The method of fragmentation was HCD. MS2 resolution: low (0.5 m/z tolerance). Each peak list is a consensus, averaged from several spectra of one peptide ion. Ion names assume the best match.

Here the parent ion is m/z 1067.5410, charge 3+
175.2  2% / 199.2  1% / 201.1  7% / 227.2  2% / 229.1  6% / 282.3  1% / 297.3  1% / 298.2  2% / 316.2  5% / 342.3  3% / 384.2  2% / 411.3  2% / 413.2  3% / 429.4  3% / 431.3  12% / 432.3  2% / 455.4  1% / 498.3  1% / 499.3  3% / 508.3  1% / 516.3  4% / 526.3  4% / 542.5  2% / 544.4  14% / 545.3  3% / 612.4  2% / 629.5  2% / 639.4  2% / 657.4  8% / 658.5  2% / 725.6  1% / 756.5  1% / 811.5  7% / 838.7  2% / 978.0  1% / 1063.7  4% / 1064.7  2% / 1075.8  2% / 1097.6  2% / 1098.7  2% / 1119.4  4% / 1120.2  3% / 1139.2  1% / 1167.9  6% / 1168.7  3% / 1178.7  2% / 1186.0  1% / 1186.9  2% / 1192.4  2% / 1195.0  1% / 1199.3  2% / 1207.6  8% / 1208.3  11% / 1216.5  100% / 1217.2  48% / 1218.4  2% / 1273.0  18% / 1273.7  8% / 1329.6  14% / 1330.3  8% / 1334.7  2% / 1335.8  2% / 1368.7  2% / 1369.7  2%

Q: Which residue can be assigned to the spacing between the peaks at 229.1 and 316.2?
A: Taking the difference yields 87.1, in agreement with serine (S), residue mass 87.0.

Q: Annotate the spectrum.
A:
201.1,a2
229.1,b2
316.2,b3
413.2,b4-H2O
431.3,b4
432.3,b4 iso1
516.3,a5
526.3,b5-H2O
544.4,b5
545.3,b5 iso1
639.4,b6-H2O
657.4,b6
658.5,b6 iso1
1063.7,y8
1064.7,y8 iso1
1075.8,y17^2
1119.4,y18^2
1167.9,y19^2
1207.6,y20-H2O^2 or y20-NH3^2
1216.5,y20^2
1273.0,y21^2
1329.6,y22^2
1334.7,y10
1335.8,y10 iso1

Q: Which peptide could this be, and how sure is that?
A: DLSDIIIPPSPVMFPEDRDTWNVQLFR (confidence 0.99)

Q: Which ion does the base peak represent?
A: Peak m/z 1216.5 -> y20^2: the last 20 residues (PPSPVMFPEDRDTWNVQLFR), charge 2+.

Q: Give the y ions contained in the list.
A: y8, y10, y17, y18, y19, y20, y21 and y22.

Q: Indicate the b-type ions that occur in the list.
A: b2, b3, b4, b5 and b6.

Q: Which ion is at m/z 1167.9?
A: The ion at m/z 1167.9 is y19^2, corresponding to the last 19 residues (PSPVMFPEDRDTWNVQLFR), charge 2+.